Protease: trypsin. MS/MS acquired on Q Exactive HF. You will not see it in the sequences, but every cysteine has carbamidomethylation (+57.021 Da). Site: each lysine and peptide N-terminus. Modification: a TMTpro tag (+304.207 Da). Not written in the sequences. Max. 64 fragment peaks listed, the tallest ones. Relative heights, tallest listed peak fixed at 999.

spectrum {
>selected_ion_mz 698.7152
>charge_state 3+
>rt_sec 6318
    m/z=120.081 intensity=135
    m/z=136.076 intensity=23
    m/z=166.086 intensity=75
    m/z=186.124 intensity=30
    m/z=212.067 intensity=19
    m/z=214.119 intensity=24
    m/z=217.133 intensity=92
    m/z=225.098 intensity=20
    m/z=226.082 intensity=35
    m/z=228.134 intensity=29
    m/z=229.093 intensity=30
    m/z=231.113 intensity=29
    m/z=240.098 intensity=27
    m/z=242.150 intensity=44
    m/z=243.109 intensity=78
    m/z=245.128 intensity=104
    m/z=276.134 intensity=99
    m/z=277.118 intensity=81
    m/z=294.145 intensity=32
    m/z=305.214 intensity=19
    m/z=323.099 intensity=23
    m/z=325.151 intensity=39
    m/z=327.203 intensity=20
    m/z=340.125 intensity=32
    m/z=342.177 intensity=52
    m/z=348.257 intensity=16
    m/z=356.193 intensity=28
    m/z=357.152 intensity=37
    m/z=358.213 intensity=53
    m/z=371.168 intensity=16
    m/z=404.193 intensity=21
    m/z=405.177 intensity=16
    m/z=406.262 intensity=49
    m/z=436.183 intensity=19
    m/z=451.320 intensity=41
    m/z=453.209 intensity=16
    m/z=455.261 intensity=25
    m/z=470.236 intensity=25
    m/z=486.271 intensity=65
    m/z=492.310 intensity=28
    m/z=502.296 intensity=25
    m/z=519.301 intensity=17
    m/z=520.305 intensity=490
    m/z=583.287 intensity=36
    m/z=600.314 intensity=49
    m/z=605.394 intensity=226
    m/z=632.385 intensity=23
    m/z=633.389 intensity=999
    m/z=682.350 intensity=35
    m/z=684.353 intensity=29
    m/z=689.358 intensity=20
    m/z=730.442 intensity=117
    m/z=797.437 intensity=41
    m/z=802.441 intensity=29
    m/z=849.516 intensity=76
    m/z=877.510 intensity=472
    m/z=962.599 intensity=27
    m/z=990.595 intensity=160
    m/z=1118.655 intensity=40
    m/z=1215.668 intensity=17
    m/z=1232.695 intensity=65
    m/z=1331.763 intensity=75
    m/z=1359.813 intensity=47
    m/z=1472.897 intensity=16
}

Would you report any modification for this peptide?
No modifications to list.

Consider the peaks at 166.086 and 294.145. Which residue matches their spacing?
A residue mass of 128.059, that of glutamine (Q), matches the observed gap of 128.059.

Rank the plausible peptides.
TNIPFLQNVLNNQQF (99%)

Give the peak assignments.
imm F at 120.08, y(1) at 166.09, internal NV-CO at 186.12, internal NV at 214.12, internal PF-CO at 217.13, internal NI at 228.13, internal NN at 229.09, internal LQ at 242.15, internal QN at 243.11, internal PF at 245.13, y(2)-H2O at 276.13, y(2)-NH3 at 277.12, y(2) at 294.15, whole tag at 305.21, internal NVL at 327.20, internal QNV at 342.18, internal LQN at 356.19, internal NNQ at 357.15, internal IPF at 358.21, internal NQQ at 371.17, y(3)-H2O at 404.19, y(3)-NH3 at 405.18, b(1) at 406.26, internal LQNV at 455.26, internal LNNQ at 470.24, internal PFLQ at 486.27, a(2) at 492.31, b(2)-H2O at 502.30, b(2) at 520.31, internal PFLQN at 600.31, a(3) at 605.39, b(3) at 633.39, b(4) at 730.44, a(5) at 849.52, b(5) at 877.51, a(6) at 962.60, b(6) at 990.60, b(7) at 1118.66, b(8)-NH3 at 1215.67, b(8) at 1232.70, b(9) at 1331.76